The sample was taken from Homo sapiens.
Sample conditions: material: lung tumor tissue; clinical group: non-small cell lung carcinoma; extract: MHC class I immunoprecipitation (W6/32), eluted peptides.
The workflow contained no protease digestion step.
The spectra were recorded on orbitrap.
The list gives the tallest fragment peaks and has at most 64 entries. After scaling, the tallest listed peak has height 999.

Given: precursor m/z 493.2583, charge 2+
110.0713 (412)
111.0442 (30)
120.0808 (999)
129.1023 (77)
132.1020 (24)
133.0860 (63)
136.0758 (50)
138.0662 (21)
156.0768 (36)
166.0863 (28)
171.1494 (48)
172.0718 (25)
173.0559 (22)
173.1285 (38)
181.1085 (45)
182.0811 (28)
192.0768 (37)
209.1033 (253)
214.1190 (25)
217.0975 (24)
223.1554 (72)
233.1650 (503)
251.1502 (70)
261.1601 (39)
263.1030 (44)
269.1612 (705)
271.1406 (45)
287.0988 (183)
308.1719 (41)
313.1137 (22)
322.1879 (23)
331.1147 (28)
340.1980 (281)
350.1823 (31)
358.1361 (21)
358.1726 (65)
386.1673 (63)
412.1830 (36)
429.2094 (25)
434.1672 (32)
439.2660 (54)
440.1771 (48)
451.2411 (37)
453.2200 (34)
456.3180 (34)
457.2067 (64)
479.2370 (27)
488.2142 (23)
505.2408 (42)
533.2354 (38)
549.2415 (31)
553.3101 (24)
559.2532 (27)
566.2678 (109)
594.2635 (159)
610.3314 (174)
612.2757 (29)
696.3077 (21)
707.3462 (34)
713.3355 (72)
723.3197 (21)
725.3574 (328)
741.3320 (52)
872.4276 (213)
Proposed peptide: IFDGNVAHI, 99%
Share of listed intensity explained: 75%; Cleavages seen: 8 of 8; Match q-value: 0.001; Measured neutral mass: 984.502 Da; Residues the ladder does not order: none
Matched peaks:
110.0713: Imm-H
120.0808: Imm-F
132.1020: y1
172.0718: GN internal
173.0559: DG internal
181.1085: AH-CO internal
209.1033: AH internal
214.1190: NV internal
233.1650: a2
251.1502: y2-H2O
261.1601: b2
263.1030: FD internal
269.1612: y2
271.1406: GNV internal
287.0988: DGN internal
308.1719: VAH internal
322.1879: y3-H2O
340.1980: y3
358.1726: b3-H2O
386.1673: DGNV internal
434.1672: FDGN internal
439.2660: y4
553.3101: y5
610.3314: y6
707.3462: y7-H2O
725.3574: y7
872.4276: y8